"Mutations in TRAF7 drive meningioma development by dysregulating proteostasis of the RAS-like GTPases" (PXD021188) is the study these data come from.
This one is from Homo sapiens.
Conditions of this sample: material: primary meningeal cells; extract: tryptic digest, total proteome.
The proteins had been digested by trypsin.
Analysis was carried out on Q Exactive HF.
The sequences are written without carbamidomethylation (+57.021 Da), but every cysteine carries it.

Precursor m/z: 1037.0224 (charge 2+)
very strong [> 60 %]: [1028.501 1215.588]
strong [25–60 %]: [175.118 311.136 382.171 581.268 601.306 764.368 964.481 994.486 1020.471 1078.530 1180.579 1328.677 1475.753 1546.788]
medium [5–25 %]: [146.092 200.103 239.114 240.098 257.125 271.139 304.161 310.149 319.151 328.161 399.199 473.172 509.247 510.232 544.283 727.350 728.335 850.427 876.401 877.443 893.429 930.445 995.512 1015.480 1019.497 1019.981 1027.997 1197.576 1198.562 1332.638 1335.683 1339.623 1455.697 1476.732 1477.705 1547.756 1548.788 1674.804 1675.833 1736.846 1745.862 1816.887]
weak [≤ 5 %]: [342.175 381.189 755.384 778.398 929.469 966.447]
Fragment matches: [(1215.588, "y11"), (1028.501, "precursor-NH3²⁺"), (1078.530, "y10"), (581.268, "b6-NH3"), (1328.677, "y12"), (601.306, "y6"), (1546.788, "y14"), (1475.753, "y13"), (311.136, "b3-NH3"), (964.481, "y9"), (382.171, "b4-NH3"), (764.368, "y7"), (175.118, "y1"), (544.283, "y5"), (240.098, "b2-NH3"), (1027.997, "precursor-H2O²⁺"), (510.232, "b5-NH3"), (1674.804, "y15"), (1816.887, "y17"), (728.335, "b7-NH3"), (239.114, "b2-H2O"), (877.443, "y8"), (328.161, "b3"), (1745.862, "y16"), (310.149, "b3-H2O"), (1455.697, "b13-NH3"), (271.139, "internal QAA"), (399.199, "b4"), (1198.562, "y11-NH3"), (257.125, "b2"), (509.247, "b5-H2O"), (995.512, "b9"), (200.103, "internal QA"), (1197.576, "y11-H2O"), (727.350, "b7-H2O"), (381.189, "b4-H2O"), (342.175, "internal AAQA")]
Plausible peptides: {"QQAAQAFIHNSLYGPGTNR": "99%"}
Molecular formula: C90H137N29O28; Mass error: +5.5 ppm; Explained intensity: 73%; Bonds covered: 14 of 18; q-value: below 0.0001; Protein's organism: Homo sapiens; Observed mass: 2072.030 Da; Order taken from the database: P15-N18